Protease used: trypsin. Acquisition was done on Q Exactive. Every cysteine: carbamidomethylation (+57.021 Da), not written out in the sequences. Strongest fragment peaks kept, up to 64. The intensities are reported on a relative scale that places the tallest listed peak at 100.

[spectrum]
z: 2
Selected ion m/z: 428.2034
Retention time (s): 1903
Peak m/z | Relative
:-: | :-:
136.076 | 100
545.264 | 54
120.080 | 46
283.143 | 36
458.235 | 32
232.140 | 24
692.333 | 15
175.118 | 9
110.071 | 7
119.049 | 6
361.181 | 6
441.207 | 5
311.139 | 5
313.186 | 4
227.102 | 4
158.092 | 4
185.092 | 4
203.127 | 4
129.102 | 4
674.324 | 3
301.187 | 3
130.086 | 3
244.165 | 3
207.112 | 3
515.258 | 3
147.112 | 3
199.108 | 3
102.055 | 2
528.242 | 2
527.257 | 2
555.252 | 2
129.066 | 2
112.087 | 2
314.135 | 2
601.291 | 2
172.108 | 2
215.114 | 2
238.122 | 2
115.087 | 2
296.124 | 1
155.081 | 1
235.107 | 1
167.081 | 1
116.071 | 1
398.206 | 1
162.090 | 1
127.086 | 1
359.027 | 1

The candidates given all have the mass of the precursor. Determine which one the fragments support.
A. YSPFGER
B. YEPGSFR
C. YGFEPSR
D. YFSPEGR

D, sequence YFSPEGR. Match counts for b and y ions: 3 for A, 2 for B, 2 for C and 7 for D.

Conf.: 99%
Peak identities: 175.118: y1 | 232.140: y2 | 361.181: y3 | 458.235: y4 | 545.264: y5 | 692.333: y6 | 311.139: b2 | 158.092: y1-NH3 | 215.114: y2-NH3 | 441.207: y4-NH3 | 527.257: y5-H2O | 528.242: y5-NH3 | 674.324: y6-H2O | 283.143: a2 | 167.081: int SP-H2O | 185.092: int SP | 199.108: int PE-CO | 207.112: int FS-CO | 227.102: int PE | 235.107: int FS | 296.124: int SPE-H2O | 314.135: int SPE | 102.055: immonium E | 112.087: immonium R-NH3 | 120.080: immonium F | 136.076: immonium Y